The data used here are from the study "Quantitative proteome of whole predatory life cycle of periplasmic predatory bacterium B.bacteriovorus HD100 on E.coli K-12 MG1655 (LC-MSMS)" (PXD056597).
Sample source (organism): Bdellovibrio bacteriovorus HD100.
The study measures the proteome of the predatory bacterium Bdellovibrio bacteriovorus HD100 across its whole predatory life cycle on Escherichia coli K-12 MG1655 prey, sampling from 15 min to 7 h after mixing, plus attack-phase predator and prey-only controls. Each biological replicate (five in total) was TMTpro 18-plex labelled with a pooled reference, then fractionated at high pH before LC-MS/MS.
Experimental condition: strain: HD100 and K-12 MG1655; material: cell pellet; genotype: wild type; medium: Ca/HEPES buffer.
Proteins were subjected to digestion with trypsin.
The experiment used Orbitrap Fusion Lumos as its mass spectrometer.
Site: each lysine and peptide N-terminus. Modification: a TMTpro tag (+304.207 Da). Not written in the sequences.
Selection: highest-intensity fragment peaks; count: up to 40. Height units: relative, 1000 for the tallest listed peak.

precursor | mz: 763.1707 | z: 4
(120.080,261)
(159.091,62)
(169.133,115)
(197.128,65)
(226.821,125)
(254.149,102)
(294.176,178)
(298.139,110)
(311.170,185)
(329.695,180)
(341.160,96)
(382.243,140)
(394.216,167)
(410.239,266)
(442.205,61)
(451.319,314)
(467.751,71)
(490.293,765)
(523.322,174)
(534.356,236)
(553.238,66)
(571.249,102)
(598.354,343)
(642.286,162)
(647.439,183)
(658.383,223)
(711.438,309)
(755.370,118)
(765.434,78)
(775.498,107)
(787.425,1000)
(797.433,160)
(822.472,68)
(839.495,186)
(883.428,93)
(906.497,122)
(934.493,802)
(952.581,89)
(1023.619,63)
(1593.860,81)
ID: GQPAEFPVGGVIPGWTEALQLM[Oxidation]K, 0.99
Chemical formula: C128[13C]14H223N29[15N]4O38S
Precursor error: -2.2 ppm
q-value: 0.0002
Taxon: Bdellovibrio bacteriovorus
Order not fixed by the main ion series: G1-Q2, P3-A4, P7-I12, P13-E17
Peaks accounted for:
ion	m/z
y1	451.319
y2	598.354
y3	711.438
y4	839.495
y5	952.581
y6	1023.619
y11	1593.860
y11 2+	797.433
b2	490.293
b4	658.383
b5	787.425
b6	934.493
y2-CH4SO	534.356
y3-CH4SO	647.439
y4-CH4SO	775.498
y4-NH3	822.472
y11-CH4SO 2+	765.434
a6	906.497
internal PV-CO	169.133
internal PV	197.128
internal PVG	254.149
internal PAE	298.139
internal PVGG	311.170
internal PGW	341.160
internal PVGGV	410.239
internal PGWT	442.205
internal PVGGVI	523.322
internal PGWTE	571.249
internal PGWTEA	642.286
imm. F	120.080
imm. W	159.091